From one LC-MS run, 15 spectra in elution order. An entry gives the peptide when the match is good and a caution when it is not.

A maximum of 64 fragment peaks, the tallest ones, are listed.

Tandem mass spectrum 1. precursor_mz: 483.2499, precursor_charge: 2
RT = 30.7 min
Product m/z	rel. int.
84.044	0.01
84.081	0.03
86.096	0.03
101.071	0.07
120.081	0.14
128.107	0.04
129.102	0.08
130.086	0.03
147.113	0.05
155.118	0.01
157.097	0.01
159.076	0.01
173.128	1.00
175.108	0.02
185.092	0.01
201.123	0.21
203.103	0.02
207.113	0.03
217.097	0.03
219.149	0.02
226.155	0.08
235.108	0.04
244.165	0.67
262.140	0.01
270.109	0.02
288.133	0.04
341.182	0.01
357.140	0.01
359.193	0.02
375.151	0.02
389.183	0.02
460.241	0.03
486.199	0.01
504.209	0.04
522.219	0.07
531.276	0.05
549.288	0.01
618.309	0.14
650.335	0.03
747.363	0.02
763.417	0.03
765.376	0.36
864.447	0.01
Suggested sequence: TVFSATDPK (firm)
Bonds covered: 8 of 8
Residues the ladder does not order: none
Fragment ions: y1 147.113, y2 244.165, y3 359.193, y4 460.241, y5 531.276, y6 618.309, y7 765.376, y8 864.447, b2 201.123, y1-H2O 129.102, y1-NH3 130.086, y2-H2O 226.155, y3-H2O 341.182, y7-H2O 747.363, a2 173.128, internal-SA 159.076, internal-FS-CO 207.113, internal-FS-H2O 217.097, internal-FS 235.108, internal-SATD 375.151, immonium K-NH3 84.081, immonium F 120.081

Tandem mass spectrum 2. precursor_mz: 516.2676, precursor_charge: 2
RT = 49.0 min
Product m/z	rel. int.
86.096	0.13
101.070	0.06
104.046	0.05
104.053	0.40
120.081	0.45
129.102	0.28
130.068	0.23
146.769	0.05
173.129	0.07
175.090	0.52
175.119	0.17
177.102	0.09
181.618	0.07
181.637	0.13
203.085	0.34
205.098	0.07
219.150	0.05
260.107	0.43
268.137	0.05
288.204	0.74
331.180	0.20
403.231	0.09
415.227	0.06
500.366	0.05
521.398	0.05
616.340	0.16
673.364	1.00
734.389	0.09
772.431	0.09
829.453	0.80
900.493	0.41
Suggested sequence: MAGVGNVDIR (firm)
Bonds covered: 8 of 9
From protein: V-type proton ATPase subunit F (VHA-F, Q9ZQX4)
Protein positions: 29-38
Species: Arabidopsis thaliana
Residues the ladder does not order: N6-V7
Fragment ions: y1 175.119, y2 288.204, y3 403.231, y5 616.340, y6 673.364, y7 772.431, y8 829.453, y8++ 415.227, y9 900.493, b2 203.085, b3 260.107, a2 175.090, immonium L/I 86.096, immonium M 104.053

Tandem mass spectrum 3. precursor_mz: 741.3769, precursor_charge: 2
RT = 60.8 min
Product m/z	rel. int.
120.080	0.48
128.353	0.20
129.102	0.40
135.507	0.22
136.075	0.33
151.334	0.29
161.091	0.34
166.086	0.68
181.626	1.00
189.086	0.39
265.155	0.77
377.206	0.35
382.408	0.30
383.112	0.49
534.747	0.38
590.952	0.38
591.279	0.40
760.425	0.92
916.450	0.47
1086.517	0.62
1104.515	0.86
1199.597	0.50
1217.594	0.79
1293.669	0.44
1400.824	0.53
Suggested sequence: TSSGSSSKPPSTIVF (good)
Bonds covered: 6 of 14
Residues the ladder does not order: T1-S2, S3-K8, S11-T12
Fragment ions: y1 166.086, y2 265.155, y7 760.425, y13 1293.669, b2 189.086, b10 916.450, b12 1104.515, b13 1217.594, b12-H2O 1086.517, b13-H2O 1199.597, a2 161.091, immonium F 120.080

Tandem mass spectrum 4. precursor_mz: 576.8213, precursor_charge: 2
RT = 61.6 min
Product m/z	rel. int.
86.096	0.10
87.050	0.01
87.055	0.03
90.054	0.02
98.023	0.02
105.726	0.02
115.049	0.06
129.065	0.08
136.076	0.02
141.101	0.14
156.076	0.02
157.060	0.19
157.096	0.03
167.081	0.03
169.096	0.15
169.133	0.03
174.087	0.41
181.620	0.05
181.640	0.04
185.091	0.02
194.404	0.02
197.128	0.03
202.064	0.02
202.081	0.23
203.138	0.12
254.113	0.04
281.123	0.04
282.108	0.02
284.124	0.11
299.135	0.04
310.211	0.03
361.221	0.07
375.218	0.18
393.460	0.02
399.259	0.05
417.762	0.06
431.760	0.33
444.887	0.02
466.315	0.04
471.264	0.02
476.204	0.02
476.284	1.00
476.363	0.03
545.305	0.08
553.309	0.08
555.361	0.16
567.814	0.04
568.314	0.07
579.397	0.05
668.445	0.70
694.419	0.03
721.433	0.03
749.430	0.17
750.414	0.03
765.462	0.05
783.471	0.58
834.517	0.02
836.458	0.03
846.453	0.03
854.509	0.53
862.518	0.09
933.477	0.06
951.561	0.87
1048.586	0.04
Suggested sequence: NSPADIRPVLA (firm)
Bonds covered: 8 of 10
Residues the ladder does not order: N1-S2, P8-V9
Fragment ions: y1 90.054, y2 203.138, y4 399.259, y5 555.361, y6 668.445, y7 783.471, y8 854.509, y9 951.561, y9++ 476.284, b2 202.081, b3 299.135, y7-H2O 765.462, b3-H2O 281.123, b3-NH3 282.108, b9-NH3 933.477, a1 87.055, a2 174.087, precursor-H2O++ 567.814, precursor-NH3++ 568.314, internal-PA-CO 141.101, internal-SP-CO 157.096, internal-SP-H2O 167.081, internal-PA 169.096, internal-PV-CO 169.133, internal-SP 185.091, internal-PV 197.128, internal-PAD 284.124, internal-PVL 310.211, internal-IRPV 466.315, internal-PADIR 553.309, immonium L/I 86.096

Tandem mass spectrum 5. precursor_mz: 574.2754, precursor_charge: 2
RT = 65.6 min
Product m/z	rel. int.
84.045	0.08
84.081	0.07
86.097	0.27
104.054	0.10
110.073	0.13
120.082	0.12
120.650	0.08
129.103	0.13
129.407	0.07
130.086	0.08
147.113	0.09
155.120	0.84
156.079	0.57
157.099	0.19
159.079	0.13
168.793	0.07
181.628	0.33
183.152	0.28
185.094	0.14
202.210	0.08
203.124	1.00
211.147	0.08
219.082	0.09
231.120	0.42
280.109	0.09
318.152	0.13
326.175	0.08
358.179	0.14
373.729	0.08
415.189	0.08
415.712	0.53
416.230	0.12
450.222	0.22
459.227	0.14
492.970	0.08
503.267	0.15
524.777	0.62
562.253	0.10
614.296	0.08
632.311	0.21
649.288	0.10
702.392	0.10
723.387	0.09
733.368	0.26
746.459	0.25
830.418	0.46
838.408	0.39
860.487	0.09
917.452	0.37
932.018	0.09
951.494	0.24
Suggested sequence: VMSPTESFIH (firm)
Bonds covered: 7 of 9
From protein: ATP-citrate synthase alpha chain protein 1 (ACLA-1, Q9SGY2)
Protein positions: 242-251
Species: Arabidopsis thaliana
Residues the ladder does not order: V1-M2, F8-I9
Fragment ions: y1 156.079, y3 416.230, y4 503.267, y5 632.311, y6 733.368, y7 830.418, y7++ 415.712, y8 917.452, y8++ 459.227, b2 231.120, b3 318.152, y5-H2O 614.296, y6-H2O++ 358.179, y8-H2O++ 450.222, a2 203.124, internal-SP-CO 157.099, internal-SP 185.094, internal-MS 219.082, internal-SPTE 415.189, immonium E-H2O 84.045, immonium L/I 86.097, immonium M 104.054, immonium H 110.073, immonium F 120.082

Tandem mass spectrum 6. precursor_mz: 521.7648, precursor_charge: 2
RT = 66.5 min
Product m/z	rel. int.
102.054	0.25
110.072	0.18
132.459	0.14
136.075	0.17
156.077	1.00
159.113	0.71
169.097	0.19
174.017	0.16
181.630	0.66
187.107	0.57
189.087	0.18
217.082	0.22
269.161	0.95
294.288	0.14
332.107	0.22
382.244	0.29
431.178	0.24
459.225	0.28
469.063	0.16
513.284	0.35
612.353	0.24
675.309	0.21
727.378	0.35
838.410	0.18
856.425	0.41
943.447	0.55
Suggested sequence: VSEDVMLLH (firm)
Bonds covered: 8 of 8
Residues the ladder does not order: none
Fragment ions: y1 156.077, y2 269.161, y3 382.244, y4 513.284, y5 612.353, y6 727.378, y7 856.425, y8 943.447, b2 187.107, b4 431.178, y7-H2O 838.410, b2-H2O 169.097, a2 159.113, internal-SE-CO 189.087, internal-SE 217.082, internal-SED 332.107, internal-DVML 459.225, immonium E 102.054, immonium H 110.072

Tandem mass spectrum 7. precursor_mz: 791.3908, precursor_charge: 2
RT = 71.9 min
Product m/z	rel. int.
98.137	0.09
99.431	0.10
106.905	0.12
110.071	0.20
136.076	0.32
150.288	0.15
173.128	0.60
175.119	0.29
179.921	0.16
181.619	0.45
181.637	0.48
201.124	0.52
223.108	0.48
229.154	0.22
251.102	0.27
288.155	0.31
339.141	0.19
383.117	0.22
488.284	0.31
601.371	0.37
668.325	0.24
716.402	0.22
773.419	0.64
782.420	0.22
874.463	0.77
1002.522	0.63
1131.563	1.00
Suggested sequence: SLSYEQTGDLAEIR (firm)
Bonds covered: 10 of 13
Residues the ladder does not order: S1-L2, A11-I13
Fragment ions: y1 175.119, y4 488.284, y5 601.371, y6 716.402, y7 773.419, y8 874.463, y9 1002.522, y10 1131.563, b2 201.124, b3 288.155, a2 173.128, internal-SY-CO 223.108, internal-SY 251.102, immonium Y 136.076

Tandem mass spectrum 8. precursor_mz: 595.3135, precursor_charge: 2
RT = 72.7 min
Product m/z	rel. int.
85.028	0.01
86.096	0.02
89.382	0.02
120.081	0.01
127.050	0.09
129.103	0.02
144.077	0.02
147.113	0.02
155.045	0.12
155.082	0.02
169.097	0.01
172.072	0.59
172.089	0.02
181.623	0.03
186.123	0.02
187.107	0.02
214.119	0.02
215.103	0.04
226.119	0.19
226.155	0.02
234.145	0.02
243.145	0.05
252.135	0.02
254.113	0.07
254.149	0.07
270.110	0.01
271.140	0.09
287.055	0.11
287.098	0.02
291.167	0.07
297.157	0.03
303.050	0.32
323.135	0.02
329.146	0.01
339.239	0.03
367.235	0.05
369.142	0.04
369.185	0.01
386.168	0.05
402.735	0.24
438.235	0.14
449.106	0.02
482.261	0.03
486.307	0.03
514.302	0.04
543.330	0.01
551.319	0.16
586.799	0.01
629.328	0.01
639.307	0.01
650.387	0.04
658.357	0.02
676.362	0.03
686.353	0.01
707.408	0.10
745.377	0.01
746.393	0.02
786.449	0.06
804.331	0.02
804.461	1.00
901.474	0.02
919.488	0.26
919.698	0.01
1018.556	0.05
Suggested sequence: GNVDPGVLFGSK (firm)
Bonds covered: 10 of 11
Residues the ladder does not order: G1-N2
Fragment ions: y1 147.113, y2 234.145, y3 291.167, y4 438.235, y5 551.319, y6 650.387, y7 707.408, y8 804.461, y8++ 402.735, y9 919.488, y10 1018.556, b2 172.072, b3 271.140, b4 386.168, b7 639.307, y1-H2O 129.103, y8-H2O 786.449, y9-H2O 901.474, b2-NH3 155.045, b3-NH3 254.113, b4-NH3 369.142, a2 144.077, a3 243.145, precursor-NH3++ 586.799, internal-PG 155.082, internal-NV-CO 186.123, internal-VD-CO 187.107, internal-NV 214.119, internal-VD 215.103, internal-PGV 254.149, internal-DPG 270.110, internal-NVD 329.146, internal-PGVL 367.235, internal-PGVLF 514.302, immonium L/I 86.096, immonium F 120.081

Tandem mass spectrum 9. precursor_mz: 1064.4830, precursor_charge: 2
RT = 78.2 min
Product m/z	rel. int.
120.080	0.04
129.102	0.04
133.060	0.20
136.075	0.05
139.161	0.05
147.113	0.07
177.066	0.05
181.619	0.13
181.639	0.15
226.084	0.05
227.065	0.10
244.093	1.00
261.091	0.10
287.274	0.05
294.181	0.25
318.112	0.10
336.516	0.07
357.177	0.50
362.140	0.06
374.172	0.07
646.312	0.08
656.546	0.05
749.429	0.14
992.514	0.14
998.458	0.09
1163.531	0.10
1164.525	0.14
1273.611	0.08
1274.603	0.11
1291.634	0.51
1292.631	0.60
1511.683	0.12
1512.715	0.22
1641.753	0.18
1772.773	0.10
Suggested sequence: DQLMEGYPSDQDRDAIFK (good)
Bonds covered: 7 of 17
From protein: Protein THYLAKOID FORMATION 1, chloroplastic (THF1, Q9SKT0)
Protein positions: 121-138
Species: Arabidopsis thaliana
Residues the ladder does not order: D1-Q2, M4-Y7, P8-D10, Q11-D12, R13-I16
Fragment ions: y1 147.113, y2 294.181, y6 749.429, y8 992.514, y11 1291.634, y11++ 646.312, b2 244.093, b3 357.177, y1-H2O 129.102, y11-H2O 1273.611, y11-NH3 1274.603, y17-NH3++ 998.458, b2-H2O 226.084, b2-NH3 227.065, internal-ME 261.091, internal-MEG 318.112, internal-LME 374.172, immonium F 120.080, immonium Y 136.075, y11 isotope 1292.631

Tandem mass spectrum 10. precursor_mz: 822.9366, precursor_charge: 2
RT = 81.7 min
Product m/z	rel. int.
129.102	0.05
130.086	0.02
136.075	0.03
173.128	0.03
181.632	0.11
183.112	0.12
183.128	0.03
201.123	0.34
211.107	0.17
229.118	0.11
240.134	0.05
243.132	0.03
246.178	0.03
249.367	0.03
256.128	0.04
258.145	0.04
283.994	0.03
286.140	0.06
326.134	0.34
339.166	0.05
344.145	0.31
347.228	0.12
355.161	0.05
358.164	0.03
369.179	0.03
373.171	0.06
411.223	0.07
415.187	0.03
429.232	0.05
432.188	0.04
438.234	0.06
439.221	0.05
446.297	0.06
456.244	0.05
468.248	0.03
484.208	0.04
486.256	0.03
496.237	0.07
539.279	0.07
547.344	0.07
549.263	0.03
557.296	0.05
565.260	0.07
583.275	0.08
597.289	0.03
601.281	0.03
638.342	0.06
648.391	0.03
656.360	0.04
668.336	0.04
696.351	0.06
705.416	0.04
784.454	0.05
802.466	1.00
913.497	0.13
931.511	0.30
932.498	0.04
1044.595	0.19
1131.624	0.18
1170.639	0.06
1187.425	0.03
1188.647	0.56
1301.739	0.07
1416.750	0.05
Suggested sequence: EVDLGSIEPGTTVTVK (firm)
Bonds covered: 13 of 15
Residues the ladder does not order: E1-V2, V15-K16
Fragment ions: y2 246.178, y3 347.228, y4 446.297, y5 547.344, y6 648.391, y7 705.416, y8 802.466, y9 931.511, y10 1044.595, y11 1131.624, y12 1188.647, y13 1301.739, y14 1416.750, b2 229.118, b3 344.145, b6 601.281, y1-H2O 129.102, y1-NH3 130.086, y8-H2O 784.454, y9-H2O 913.497, y12-H2O 1170.639, b2-H2O 211.107, b3-H2O 326.134, b4-H2O 439.221, b5-H2O 496.237, b6-H2O 583.275, b7-H2O 696.351, a2 201.123, internal-LGS-H2O 240.134, internal-IE 243.132, internal-PGT 256.128, internal-LGS 258.145, internal-DLG 286.140, internal-DLGS 373.171, internal-PGTTV 456.244, internal-PGTTVT 557.296

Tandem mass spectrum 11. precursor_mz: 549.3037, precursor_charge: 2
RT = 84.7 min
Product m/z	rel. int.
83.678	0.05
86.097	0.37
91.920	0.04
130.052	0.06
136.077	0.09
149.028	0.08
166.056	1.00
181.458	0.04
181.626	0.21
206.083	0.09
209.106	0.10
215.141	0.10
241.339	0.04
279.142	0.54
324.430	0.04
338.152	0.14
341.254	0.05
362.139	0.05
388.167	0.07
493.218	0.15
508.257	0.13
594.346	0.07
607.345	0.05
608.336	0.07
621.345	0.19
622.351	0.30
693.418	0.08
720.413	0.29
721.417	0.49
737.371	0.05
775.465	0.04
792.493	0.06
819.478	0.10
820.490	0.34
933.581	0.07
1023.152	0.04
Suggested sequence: AHELGLVVLM(+15.99) (firm)
Bonds covered: 7 of 9
Residues the ladder does not order: A1-H2, L4-G5
Fragment ions: y1 166.056, y2 279.142, b2 209.106, b3 338.152, b5 508.257, b6 621.345, b7 720.413, b8 819.478, y2-CH4SO 215.141, immonium L/I 86.097

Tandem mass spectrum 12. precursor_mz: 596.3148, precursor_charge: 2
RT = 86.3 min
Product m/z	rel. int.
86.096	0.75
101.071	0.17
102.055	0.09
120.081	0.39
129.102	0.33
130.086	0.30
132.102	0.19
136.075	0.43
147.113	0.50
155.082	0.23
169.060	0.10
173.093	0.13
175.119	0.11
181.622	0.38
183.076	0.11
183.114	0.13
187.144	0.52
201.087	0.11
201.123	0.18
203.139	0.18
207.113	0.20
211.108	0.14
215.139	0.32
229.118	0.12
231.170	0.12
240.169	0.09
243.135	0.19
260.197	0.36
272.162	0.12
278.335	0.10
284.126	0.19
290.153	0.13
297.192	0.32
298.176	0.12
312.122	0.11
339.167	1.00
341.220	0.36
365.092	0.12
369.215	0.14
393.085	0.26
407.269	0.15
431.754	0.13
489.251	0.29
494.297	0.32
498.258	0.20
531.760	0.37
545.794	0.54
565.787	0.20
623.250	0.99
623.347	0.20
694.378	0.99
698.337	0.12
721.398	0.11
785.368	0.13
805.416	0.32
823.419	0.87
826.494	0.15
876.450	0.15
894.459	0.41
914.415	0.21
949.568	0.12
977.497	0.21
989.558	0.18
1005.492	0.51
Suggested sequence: TLT(-18.01)AEAESFLK (good)
Bonds covered: 10 of 10
From protein: ATP synthase subunit alpha, chloroplastic (atpA, P56757)
Protein positions: 481-491
Species: Arabidopsis thaliana
Residues the ladder does not order: none
Fragment ions: y1 147.113, y2 260.197, y3 407.269, y4 494.297, y5 623.347, y6 694.378, y7 823.419, y8 894.459, y9 977.497, y9++ 489.251, y10++ 545.794, b2 215.139, b3 298.176, b4 369.215, b5 498.258, b7 698.337, b8 785.368, y1-H2O 129.102, y1-NH3 130.086, y7-H2O 805.416, y8-H2O 876.450, a2 187.144, a4 341.220, internal-T(-18.01)A 155.082, internal-AE-CO 173.093, internal-AE-H2O 183.076, internal-AE 201.087, internal-T(-18.01)AE 284.126, immonium L/I 86.096, immonium E 102.055, immonium F 120.081

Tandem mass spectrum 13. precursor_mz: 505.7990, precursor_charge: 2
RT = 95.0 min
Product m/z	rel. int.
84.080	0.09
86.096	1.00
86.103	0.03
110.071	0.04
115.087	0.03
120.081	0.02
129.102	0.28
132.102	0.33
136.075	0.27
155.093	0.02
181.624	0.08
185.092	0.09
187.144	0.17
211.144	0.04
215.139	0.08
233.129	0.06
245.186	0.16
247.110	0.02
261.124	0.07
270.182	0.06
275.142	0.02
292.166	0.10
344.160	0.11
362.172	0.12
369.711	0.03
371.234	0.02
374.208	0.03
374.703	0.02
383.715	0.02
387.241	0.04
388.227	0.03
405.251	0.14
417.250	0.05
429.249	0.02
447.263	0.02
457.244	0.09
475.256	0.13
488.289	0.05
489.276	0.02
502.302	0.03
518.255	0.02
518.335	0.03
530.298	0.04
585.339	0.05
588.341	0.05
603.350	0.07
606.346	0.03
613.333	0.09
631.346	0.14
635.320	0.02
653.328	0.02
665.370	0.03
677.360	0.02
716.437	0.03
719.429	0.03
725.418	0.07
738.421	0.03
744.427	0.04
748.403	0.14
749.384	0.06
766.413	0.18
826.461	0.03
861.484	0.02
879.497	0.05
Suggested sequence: YKLPYTLL (firm)
Bonds covered: 6 of 7
Residues the ladder does not order: Y1-K2
Fragment ions: y1 132.102, y2 245.186, y5 606.346, y6 719.429, b2 292.166, b3 405.251, b4 502.302, b5 665.370, b6 766.413, b6++ 383.715, b7 879.497, y5-H2O 588.341, b2-NH3 275.142, b3-H2O 387.241, b3-NH3 388.227, b6-H2O 748.403, b6-NH3 749.384, b6-H2O++ 374.703, b7-H2O 861.484, a6 738.421, internal-TL-CO 187.144, internal-LP 211.144, internal-TL 215.139, internal-PY-CO 233.129, internal-PY 261.124, internal-PYT-H2O 344.160, internal-PYT 362.172, internal-LPY 374.208, internal-LPYT 475.256, immonium K-NH3 84.080, immonium L/I 86.096, immonium Y 136.075

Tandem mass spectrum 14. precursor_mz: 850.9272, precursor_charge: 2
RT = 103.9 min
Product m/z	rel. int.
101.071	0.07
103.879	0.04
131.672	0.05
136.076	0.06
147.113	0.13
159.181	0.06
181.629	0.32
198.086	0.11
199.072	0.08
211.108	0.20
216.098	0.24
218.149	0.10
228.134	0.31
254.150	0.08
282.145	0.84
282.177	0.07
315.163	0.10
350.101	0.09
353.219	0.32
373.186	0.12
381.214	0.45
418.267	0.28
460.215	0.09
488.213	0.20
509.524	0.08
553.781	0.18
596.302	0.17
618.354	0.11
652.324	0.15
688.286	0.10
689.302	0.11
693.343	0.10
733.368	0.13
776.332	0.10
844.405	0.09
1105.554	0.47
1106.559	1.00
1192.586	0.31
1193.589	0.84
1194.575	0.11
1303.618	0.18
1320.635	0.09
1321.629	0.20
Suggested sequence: LN(-17.03)AVQSPFQDAESIAK (tentative)
Fragment ions: y1 147.113, y2 218.149, y4 418.267, y6 618.354, y7 733.368, y10 1105.554, y11 1192.586, y12 1320.635, b2 211.108, b3 282.145, b4 381.214, b6 596.302, y8-NH3 844.405, y12-NH3 1303.618, a3 254.150, a4 353.219, internal-QS-H2O 198.086, internal-QS 216.098, internal-VQ 228.134, internal-PFQ 373.186, internal-PFQD 488.213, immonium Q 101.071

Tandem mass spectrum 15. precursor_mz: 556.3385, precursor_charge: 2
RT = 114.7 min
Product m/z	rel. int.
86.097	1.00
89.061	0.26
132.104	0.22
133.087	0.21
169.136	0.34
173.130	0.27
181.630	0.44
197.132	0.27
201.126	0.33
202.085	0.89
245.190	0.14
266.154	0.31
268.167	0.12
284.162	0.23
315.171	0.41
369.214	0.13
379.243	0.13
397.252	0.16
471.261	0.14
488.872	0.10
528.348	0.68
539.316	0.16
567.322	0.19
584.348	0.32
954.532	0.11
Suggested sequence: SNIVGLPVSLL (firm)
Bonds covered: 6 of 10
Residues the ladder does not order: S1-N2, V4-G5, P7-S9
Fragment ions: y1 132.104, y2 245.190, y5 528.348, b2 202.085, b3 315.171, b5 471.261, b6 584.348, b6-NH3 567.322, internal-PV-CO 169.136, internal-SL-CO 173.130, internal-PV 197.132, internal-SL 201.126, internal-PVS-H2O 266.154, internal-PVS 284.162, internal-LPVS 397.252, immonium L/I 86.097

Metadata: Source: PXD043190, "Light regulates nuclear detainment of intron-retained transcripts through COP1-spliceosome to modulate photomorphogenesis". The sample analysed here came from Arabidopsis thaliana. Experimental condition: genotype: DCS1 overexpression (YFP tag); treatment: immunoprecipitation bait DCS1 (YFP tag). Cleavage enzyme: trypsin. MS/MS on Orbitrap Fusion, fragmentation by HCD.